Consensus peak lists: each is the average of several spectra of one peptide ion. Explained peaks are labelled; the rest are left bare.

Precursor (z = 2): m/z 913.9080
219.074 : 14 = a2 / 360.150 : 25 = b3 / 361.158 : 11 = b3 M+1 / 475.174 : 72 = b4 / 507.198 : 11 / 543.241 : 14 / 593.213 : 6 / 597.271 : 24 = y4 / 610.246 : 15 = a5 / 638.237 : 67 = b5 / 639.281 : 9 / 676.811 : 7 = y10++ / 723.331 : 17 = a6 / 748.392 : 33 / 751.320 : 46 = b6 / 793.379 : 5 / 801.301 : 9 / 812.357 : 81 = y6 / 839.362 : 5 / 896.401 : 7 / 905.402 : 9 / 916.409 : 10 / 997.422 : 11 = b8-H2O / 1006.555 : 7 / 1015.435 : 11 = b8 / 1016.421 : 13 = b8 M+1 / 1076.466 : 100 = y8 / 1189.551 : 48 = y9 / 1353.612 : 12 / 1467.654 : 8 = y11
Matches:
  DMLDYLYTSQYQMR	90%
PTMs: none
Calculated monoisotopic mass: 1825.8015 Da
Bond coverage: 6 of 13
Order not fixed by the main ion series: D1-L3, Y7-T8, S9-Q10, Y11-R14

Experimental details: The material is from Zea mays. The method of fragmentation was CID.